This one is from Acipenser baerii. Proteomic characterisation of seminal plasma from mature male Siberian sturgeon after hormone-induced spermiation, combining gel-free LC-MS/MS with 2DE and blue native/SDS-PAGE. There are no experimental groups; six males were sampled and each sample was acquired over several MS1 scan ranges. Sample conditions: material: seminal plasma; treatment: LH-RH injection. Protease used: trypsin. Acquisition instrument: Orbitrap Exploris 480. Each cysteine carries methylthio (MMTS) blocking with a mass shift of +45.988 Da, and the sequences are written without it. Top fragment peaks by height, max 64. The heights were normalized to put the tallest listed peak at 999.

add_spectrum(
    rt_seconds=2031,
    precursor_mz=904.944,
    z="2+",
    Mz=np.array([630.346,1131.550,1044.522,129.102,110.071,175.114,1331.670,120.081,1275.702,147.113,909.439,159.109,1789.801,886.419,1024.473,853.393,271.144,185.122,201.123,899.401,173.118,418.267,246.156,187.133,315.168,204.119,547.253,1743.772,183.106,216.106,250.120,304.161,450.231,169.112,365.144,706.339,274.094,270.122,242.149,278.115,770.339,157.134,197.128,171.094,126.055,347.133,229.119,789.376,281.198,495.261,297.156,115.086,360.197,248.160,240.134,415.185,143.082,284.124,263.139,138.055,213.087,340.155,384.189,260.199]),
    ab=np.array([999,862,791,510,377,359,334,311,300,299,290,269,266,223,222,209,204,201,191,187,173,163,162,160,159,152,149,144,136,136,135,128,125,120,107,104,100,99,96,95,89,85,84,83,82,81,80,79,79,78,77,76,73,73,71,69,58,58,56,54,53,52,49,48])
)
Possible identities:
- LSNYSISPTTDPDGLTK (almost certain)
Chemical formula: C78H125N19O30 | Backbone bonds with an ion: 9 of 16 | From protein: C-Jun-amino-terminal kinase-interacting protein 2 (EOD39_15746, A0A444V7J5) | Protein positions: 71-87 | Order not fixed by the main ion series: L1-S2, S5-I6, P8-D11, P12-D13, G14-L15
Assignments:
mz,ion
129.102,y1-H2O
147.113,y1
201.123,b2
248.160,y2
297.156,b3-H2O
315.168,b3
347.133,internal SNY-H2O
365.144,internal SNY
415.185,internal PTTD
418.267,y4
547.253,b5-H2O
630.346,y6
1044.522,y10
1131.550,y11
1331.670,y13